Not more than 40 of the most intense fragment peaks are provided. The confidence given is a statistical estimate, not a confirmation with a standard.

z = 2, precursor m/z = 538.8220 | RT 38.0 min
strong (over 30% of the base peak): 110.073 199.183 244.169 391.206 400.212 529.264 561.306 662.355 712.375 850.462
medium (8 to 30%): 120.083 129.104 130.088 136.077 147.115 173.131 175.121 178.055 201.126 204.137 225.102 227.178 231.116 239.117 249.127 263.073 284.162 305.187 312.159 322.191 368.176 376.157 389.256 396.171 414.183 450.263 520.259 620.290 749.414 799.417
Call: LITGEITTTK [strong, 90%]
Calculated monoisotopic mass: 1075.6125 Da
Error: +15.7 ppm
Explained intensity: 26%
Cleavages seen: 4 of 9
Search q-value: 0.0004
Protein: YfhO family protein (KII88_02300, A0AB35FYG7)
Protein positions: 777-786
Species: Leuconostoc gelidum
Order not shown by the fragments: G4-I6
Fragment annotation:
199.183 a2
850.462 y8
129.104 y1-H2O
227.178 b2
749.414 y7
147.115 y1
450.263 y4
130.088 y1-NH3

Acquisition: Conditions of this sample: material: bacterial cells; medium: meat simulation medium; time: exponential growth phase. The peptides come from proteins digested with trypsin. The mass spectrometer used was Q Exactive HF-X, with HCD as the fragmentation method.